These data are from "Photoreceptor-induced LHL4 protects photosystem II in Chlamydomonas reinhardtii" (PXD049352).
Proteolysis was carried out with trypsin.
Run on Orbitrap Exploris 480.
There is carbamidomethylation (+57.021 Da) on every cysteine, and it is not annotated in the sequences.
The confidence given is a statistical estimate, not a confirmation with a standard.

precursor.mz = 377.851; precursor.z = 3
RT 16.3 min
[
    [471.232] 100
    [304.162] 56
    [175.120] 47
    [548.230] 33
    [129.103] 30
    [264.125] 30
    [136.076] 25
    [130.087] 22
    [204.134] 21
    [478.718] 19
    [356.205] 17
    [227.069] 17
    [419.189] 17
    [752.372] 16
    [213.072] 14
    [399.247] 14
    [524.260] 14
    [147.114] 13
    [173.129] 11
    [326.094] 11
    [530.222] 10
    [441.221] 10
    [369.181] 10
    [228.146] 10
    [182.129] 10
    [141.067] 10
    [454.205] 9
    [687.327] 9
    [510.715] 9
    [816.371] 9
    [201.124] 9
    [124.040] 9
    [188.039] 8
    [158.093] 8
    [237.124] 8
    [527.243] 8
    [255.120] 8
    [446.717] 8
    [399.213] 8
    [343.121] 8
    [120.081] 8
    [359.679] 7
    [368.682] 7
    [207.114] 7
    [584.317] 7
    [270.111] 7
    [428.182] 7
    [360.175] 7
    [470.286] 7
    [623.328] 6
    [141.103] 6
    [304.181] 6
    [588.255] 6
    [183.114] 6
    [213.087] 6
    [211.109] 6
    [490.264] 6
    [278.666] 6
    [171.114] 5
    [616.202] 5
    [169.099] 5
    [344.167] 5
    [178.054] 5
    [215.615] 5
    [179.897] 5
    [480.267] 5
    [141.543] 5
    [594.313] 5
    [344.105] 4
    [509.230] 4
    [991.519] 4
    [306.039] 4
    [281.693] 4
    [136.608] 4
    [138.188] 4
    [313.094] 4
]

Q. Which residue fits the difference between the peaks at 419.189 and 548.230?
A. The spacing of 129.041 matches glutamate (E), whose residue mass is 129.043.

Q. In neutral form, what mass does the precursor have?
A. 1130.531 Da [(m/z − 1.00728) × 3].

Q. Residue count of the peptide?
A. Its length is 9 residues.

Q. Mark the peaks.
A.
158.093	y1-NH3
175.120	y1
228.146	b2
304.162	y2
356.205	b3
419.189	y3
454.205	b4-NH3
471.232	b4
530.222	y4-H2O
548.230	y4
584.317	b5

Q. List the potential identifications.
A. RAQDIEDER (confidence 99%)

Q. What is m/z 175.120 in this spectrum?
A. At m/z 175.120 the ion is y1, which denotes the last residue (R), charge 1+.

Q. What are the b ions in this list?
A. b2, b3, b4 and b5.